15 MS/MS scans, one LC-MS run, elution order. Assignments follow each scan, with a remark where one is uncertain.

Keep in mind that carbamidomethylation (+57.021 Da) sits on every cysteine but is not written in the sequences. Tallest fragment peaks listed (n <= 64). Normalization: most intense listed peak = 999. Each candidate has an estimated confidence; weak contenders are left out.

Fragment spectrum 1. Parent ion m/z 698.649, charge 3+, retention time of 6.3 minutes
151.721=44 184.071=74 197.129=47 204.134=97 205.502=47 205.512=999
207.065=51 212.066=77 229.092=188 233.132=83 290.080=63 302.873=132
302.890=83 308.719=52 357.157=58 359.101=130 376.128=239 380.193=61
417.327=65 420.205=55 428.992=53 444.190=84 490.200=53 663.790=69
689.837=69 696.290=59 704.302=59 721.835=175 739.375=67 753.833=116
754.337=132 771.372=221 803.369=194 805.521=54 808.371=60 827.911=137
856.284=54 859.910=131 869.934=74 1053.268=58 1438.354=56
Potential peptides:
#1 NNM(ox)IVVQGDKHQM(diox)MSEGK | long shot
#2 NNM(ox)IVVQGDKHQMM(diox)SEGK | long shot
Annotated peaks (top candidate):
m/z 204.134: y2
m/z 420.205: y4
m/z 490.200: y8++
m/z 704.302: y12++
m/z 753.833: y13++
m/z 803.369: y14++
m/z 859.910: y15++
m/z 229.092: b2
m/z 376.128: b3
m/z 212.066: b2-NH3
m/z 359.101: b3-NH3
m/z 754.337: y13++ 13C

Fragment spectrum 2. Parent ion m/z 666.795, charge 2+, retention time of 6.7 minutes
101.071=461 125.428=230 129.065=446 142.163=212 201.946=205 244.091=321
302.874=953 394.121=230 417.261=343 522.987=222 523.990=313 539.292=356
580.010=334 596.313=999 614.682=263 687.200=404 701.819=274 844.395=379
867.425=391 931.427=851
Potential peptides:
#1 GADGTSTM(ox)GPP(ox)GPR | long shot
Annotated peaks:
m/z 539.292: y5
m/z 596.313: y6
m/z 844.395: y8
m/z 931.427: y9
m/z 129.065: b2
m/z 244.091: b3
m/z 867.425: y9-CH4SO
m/z 101.071: a2

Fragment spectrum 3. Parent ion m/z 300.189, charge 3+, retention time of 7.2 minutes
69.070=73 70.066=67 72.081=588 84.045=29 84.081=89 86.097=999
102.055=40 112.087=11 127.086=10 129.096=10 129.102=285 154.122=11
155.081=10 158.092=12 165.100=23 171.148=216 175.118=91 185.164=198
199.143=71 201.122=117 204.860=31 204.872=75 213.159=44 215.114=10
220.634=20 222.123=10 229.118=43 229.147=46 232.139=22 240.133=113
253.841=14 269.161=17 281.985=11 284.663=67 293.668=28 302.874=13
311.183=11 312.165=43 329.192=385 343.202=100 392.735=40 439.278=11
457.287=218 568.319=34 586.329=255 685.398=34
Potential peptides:
#1 IVVEKPGR selected as M+1 | near certain
Annotated peaks:
m/z 175.118: y1
m/z 232.139: y2
m/z 329.192: y3
m/z 165.100: y3++
m/z 457.287: y4
m/z 229.147: y4++
m/z 586.329: y5
m/z 293.668: y5++
m/z 685.398: y6
m/z 343.202: y6++
m/z 392.735: y7++
m/z 213.159: b2
m/z 158.092: y1-NH3
m/z 215.114: y2-NH3
m/z 311.183: y3-H2O
m/z 312.165: y3-NH3
m/z 439.278: y4-H2O
m/z 220.634: y4-NH3++
m/z 568.319: y5-H2O
m/z 284.663: y5-H2O++
m/z 185.164: a2
m/z 127.086: PG-CO internal
m/z 155.081: PG internal
m/z 171.148: VV-CO internal
m/z 199.143: VV internal
m/z 201.122: VE-CO internal
m/z 229.118: VE internal
m/z 70.066: P immonium
m/z 72.081: V immonium
m/z 84.045: E-H2O immonium
m/z 84.081: K-NH3 immonium
m/z 86.097: L/I immonium
m/z 102.055: E immonium
m/z 112.087: R-NH3 immonium

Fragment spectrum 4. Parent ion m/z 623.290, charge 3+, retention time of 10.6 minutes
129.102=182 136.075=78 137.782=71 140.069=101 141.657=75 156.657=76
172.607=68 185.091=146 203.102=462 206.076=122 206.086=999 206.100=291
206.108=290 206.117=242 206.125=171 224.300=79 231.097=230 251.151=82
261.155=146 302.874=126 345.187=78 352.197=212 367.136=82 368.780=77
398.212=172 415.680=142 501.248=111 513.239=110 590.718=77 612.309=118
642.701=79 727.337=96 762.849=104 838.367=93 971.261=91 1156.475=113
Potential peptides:
#1 TEITHLGTCQDVN(deam)HNK | very likely
Annotated peaks:
m/z 261.155: y2
m/z 398.212: y3
m/z 513.239: y4
m/z 612.309: y5
m/z 727.337: y6
m/z 762.849: y13++
m/z 231.097: b2
m/z 129.102: y1-H2O
m/z 838.367: y7-NH3
m/z 203.102: a2
m/z 352.197: ITH internal
m/z 367.136: N(deam)HN internal

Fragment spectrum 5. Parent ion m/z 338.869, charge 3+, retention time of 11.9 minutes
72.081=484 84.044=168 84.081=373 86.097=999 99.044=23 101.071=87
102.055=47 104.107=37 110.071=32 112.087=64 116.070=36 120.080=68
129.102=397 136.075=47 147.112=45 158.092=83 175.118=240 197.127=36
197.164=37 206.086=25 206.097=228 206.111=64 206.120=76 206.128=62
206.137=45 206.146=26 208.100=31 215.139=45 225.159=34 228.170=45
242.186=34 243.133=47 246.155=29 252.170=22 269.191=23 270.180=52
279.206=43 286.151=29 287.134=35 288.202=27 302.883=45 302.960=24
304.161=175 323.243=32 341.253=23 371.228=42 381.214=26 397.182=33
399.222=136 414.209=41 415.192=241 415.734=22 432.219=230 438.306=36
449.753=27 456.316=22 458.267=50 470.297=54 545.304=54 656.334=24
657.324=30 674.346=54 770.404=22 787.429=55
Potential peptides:
#1 VKLEIQQ(deam)R | near certain
Annotated peaks:
m/z 175.118: y1
m/z 304.161: y2
m/z 432.219: y3
m/z 545.304: y4
m/z 674.346: y5
m/z 787.429: y6
m/z 458.267: y7++
m/z 228.170: b2
m/z 341.253: b3
m/z 470.297: b4
m/z 158.092: y1-NH3
m/z 286.151: y2-H2O
m/z 287.134: y2-NH3
m/z 414.209: y3-H2O
m/z 415.192: y3-NH3
m/z 208.100: y3-NH3++
m/z 656.334: y5-H2O
m/z 657.324: y5-NH3
m/z 770.404: y6-NH3
m/z 449.753: y7-NH3++
m/z 323.243: b3-H2O
m/z 215.139: LE-CO internal
m/z 242.186: KL internal
m/z 243.133: LE internal
m/z 371.228: KLE internal
m/z 72.081: V immonium
m/z 84.044: E-H2O immonium
m/z 84.081: K-NH3 immonium
m/z 86.097: L/I immonium
m/z 101.071: Q immonium
m/z 102.055: E immonium
m/z 112.087: R-NH3 immonium

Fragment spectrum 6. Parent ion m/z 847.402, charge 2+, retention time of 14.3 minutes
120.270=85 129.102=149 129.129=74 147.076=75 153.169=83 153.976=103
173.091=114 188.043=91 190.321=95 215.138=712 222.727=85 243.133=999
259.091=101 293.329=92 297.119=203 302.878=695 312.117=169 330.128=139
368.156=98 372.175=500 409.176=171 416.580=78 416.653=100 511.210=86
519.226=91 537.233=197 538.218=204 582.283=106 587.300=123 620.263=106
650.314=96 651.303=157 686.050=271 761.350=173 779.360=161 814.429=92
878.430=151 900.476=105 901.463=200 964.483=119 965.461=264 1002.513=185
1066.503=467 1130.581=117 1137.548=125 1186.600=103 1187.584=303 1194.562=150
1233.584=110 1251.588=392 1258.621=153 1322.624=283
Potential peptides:
#1 LEEAGGATSVQIEM(ox)N(deam)K | very likely
#2 LEEAGGATSVQ(deam)IEM(ox)NK | long shot
Annotated peaks (top candidate):
m/z 409.176: y3
m/z 538.218: y4
m/z 651.303: y5
m/z 779.360: y6
m/z 878.430: y7
m/z 965.461: y8
m/z 1066.503: y9
m/z 1137.548: y10
m/z 1194.562: y11
m/z 1251.588: y12
m/z 1322.624: y13
m/z 243.133: b2
m/z 372.175: b3
m/z 129.102: y1-H2O
m/z 587.300: y5-CH4SO
m/z 761.350: y6-H2O
m/z 814.429: y7-CH4SO
m/z 901.463: y8-CH4SO
m/z 1002.513: y9-CH4SO
m/z 1187.584: y12-CH4SO
m/z 1233.584: y12-H2O
m/z 1258.621: y13-CH4SO
m/z 215.138: a2
m/z 173.091: AT internal
m/z 259.091: EE internal
m/z 312.117: EEA-H2O internal
m/z 330.128: EEA internal

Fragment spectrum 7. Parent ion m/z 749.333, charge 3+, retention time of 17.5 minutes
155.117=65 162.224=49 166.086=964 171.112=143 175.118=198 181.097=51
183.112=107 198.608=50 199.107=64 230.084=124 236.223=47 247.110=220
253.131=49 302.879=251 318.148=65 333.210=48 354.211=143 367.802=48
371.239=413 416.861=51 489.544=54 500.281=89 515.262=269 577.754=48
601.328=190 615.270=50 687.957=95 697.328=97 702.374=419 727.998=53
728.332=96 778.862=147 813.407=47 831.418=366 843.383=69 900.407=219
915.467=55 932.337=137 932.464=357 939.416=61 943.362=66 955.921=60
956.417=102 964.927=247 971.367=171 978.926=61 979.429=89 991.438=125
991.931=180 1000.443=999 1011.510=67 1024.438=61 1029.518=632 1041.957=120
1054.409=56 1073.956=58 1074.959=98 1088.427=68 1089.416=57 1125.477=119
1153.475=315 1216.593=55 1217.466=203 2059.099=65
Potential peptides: no reliable match

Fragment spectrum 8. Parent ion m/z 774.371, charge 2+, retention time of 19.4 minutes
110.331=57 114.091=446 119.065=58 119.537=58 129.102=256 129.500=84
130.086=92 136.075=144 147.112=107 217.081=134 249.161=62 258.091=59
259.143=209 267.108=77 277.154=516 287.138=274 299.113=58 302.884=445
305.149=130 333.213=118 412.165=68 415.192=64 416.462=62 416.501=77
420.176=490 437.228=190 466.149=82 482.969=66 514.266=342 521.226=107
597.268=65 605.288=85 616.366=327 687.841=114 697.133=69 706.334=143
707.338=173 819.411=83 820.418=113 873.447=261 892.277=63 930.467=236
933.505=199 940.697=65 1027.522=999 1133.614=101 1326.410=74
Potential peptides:
#1 (ac)-VYDTPGPCPSVSVK | very likely
Annotated peaks:
m/z 147.112: y1
m/z 333.213: y3
m/z 616.366: y6
m/z 873.447: y8
m/z 437.228: y8++
m/z 930.467: y9
m/z 1027.522: y10
m/z 514.266: y10++
m/z 305.149: b2
m/z 420.176: b3
m/z 521.226: b4
m/z 129.102: y1-H2O
m/z 130.086: y1-NH3
m/z 287.138: b2-H2O
m/z 114.091: a1
m/z 277.154: a2
m/z 217.081: DT internal
m/z 258.091: PC internal
m/z 412.165: PGPC internal
m/z 136.075: Y immonium

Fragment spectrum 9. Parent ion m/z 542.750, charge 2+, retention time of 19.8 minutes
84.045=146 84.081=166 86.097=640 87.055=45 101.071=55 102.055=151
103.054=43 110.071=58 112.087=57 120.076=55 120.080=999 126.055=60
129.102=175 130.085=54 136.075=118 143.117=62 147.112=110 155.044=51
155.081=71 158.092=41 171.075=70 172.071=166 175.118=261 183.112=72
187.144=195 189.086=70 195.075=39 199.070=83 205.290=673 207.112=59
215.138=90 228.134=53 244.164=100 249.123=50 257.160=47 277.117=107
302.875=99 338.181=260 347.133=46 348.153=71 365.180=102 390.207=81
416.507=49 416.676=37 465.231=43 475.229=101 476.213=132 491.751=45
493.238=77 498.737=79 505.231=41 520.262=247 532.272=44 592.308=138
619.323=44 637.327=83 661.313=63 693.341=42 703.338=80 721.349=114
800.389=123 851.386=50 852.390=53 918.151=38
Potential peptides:
#1 ESFEVQW(diox)K | very likely
Annotated peaks:
m/z 147.112: y1
m/z 365.180: y2
m/z 493.238: y3
m/z 592.308: y4
m/z 721.349: y5
m/z 129.102: y1-H2O
m/z 130.085: y1-NH3
m/z 348.153: y2-NH3
m/z 475.229: y3-H2O
m/z 476.213: y3-NH3
m/z 703.338: y5-H2O
m/z 851.386: y6-NH3
m/z 199.070: b2-H2O
m/z 102.055: a1
m/z 189.086: a2
m/z 84.045: E-H2O immonium
m/z 84.081: K-NH3 immonium
m/z 101.071: Q immonium
m/z 120.080: F immonium
m/z 852.390: y6-NH3 13C

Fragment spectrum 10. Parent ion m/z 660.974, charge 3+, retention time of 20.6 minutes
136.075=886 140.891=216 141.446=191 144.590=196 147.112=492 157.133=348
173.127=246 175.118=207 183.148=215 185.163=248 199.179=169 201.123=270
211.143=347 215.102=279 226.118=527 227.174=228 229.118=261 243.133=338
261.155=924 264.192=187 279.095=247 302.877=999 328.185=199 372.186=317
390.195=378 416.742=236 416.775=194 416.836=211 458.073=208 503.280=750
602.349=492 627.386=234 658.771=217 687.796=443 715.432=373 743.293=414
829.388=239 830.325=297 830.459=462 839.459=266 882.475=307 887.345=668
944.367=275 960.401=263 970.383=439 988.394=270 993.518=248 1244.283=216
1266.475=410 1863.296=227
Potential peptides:
#1 (ac)-EADRNDSGTYDLVLENK | likely
Annotated peaks:
m/z 147.112: y1
m/z 261.155: y2
m/z 390.195: y3
m/z 503.280: y4
m/z 602.349: y5
m/z 715.432: y6
m/z 830.459: y7
m/z 993.518: y8
m/z 743.293: b6
m/z 830.325: b7
m/z 887.345: b8
m/z 988.394: b9
m/z 1266.475: b11
m/z 372.186: y3-H2O
m/z 970.383: b9-H2O
m/z 215.102: a2
m/z 960.401: a9
m/z 201.123: DL-CO internal
m/z 229.118: DL internal
m/z 243.133: LE internal
m/z 279.095: YD internal
m/z 328.185: DLV internal
m/z 136.075: Y immonium

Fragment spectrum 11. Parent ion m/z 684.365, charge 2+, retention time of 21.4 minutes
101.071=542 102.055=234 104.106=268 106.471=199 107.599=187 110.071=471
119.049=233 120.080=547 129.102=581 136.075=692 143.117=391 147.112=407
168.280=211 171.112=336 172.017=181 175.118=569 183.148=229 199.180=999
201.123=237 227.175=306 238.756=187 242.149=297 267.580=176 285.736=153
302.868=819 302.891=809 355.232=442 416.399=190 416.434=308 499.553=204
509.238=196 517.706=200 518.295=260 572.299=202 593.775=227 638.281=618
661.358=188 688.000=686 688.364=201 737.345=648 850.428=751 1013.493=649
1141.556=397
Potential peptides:
#1 IIQYIVEM(diox)QAK | very likely
Annotated peaks:
m/z 147.112: y1
m/z 509.238: y4
m/z 638.281: y5
m/z 737.345: y6
m/z 850.428: y7
m/z 1013.493: y8
m/z 1141.556: y9
m/z 227.175: b2
m/z 355.232: b3
m/z 518.295: b4
m/z 129.102: y1-H2O
m/z 201.123: y2-NH3
m/z 199.180: a2
m/z 101.071: Q immonium
m/z 102.055: E immonium
m/z 136.075: Y immonium

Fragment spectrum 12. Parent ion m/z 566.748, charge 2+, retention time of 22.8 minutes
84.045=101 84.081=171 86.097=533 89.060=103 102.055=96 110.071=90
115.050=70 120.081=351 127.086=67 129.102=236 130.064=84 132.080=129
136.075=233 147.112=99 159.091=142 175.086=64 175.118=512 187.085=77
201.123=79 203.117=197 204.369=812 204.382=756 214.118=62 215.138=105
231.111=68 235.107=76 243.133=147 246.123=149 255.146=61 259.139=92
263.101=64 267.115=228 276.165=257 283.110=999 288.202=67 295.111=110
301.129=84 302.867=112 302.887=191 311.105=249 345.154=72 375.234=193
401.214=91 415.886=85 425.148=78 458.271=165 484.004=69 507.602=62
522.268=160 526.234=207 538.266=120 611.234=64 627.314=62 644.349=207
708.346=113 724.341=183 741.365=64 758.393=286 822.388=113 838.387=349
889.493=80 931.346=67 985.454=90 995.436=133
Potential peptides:
#1 M(diox)FNWM(ox)VTR | very likely
Annotated peaks:
m/z 175.118: y1
m/z 276.165: y2
m/z 375.234: y3
m/z 522.268: y4
m/z 708.346: y5
m/z 822.388: y6
m/z 311.105: b2
m/z 425.148: b3
m/z 259.139: y2-NH3
m/z 458.271: y4-CH4SO
m/z 644.349: y5-CH4SO
m/z 758.393: y6-CH4SO
m/z 283.110: a2
m/z 120.081: F immonium
m/z 159.091: W immonium

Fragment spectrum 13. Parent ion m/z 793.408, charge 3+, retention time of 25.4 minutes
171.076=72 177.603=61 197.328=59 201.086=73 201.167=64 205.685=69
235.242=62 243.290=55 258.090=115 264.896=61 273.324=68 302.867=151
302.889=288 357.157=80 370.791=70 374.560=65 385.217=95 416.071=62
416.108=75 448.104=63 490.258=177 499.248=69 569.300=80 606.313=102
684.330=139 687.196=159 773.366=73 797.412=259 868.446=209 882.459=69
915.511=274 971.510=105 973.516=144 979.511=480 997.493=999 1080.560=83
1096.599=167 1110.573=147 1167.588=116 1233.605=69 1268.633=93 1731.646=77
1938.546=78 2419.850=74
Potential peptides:
#1 DIRPSDIAQ(deam)ITSTPTSSM(ox)LTVK | near certain
Annotated peaks:
m/z 882.459: y8
m/z 979.511: y9
m/z 490.258: y9++
m/z 1080.560: y10
m/z 1167.588: y11
m/z 1268.633: y12
m/z 385.217: b3
m/z 569.300: b5
m/z 684.330: b6
m/z 797.412: b7
m/z 868.446: b8
m/z 997.493: b9
m/z 499.248: b9++
m/z 1110.573: b10
m/z 606.313: b11++
m/z 915.511: y9-CH4SO
m/z 201.086: AQ(deam) internal

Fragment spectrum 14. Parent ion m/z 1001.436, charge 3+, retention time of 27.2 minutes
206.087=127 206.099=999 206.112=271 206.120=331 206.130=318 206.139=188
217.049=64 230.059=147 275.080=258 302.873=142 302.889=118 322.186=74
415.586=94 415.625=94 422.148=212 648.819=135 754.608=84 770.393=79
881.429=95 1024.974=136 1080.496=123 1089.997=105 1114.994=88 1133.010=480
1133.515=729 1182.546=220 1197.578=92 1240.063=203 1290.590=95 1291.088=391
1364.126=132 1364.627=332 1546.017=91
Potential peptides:
#1 CNFTDVSECQYTVTGLSPGDRYEFR selected as M+1 | very likely
Annotated peaks:
m/z 322.186: y2
m/z 770.393: y5
m/z 648.819: y11++
m/z 1024.974: y17++
m/z 1133.010: y19++
m/z 1182.546: y20++
m/z 1240.063: y21++
m/z 1290.590: y22++
m/z 1364.126: y23++
m/z 275.080: b2
m/z 422.148: b3
m/z 1080.496: y18-H2O++
m/z 1133.515: y19++ 13C
m/z 1291.088: y22++ 13C
m/z 1364.627: y23++ 13C

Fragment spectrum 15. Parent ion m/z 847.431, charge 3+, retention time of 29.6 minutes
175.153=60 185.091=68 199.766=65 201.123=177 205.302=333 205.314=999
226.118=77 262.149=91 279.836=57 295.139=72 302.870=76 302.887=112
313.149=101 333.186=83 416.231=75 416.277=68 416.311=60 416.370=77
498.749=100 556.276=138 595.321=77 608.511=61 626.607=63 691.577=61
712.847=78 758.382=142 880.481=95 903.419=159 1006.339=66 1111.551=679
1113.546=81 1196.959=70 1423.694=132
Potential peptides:
#1 SLLLGSM(ox)GLEVPSQPQQYYVASR selected as M+1 | very likely
Annotated peaks:
m/z 262.149: y2
m/z 333.186: y3
m/z 595.321: y5
m/z 758.382: y6
m/z 1111.551: y9
m/z 556.276: y9++
m/z 1423.694: y12
m/z 1113.546: y20++
m/z 201.123: b2
m/z 498.749: y8-H2O++
m/z 295.139: PSQ-H2O internal
m/z 313.149: PSQ internal

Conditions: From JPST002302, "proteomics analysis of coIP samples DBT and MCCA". This sample is of Mus musculus origin. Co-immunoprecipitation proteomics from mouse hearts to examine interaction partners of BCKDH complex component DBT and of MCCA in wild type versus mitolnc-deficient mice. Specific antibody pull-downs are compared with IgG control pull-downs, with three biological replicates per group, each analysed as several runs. Sample details: genotype: wild type; treatment: anti-MCCA antibody pull-down. The proteins were cleaved with trypsin. Instrument and fragmentation method: Q Exactive, HCD.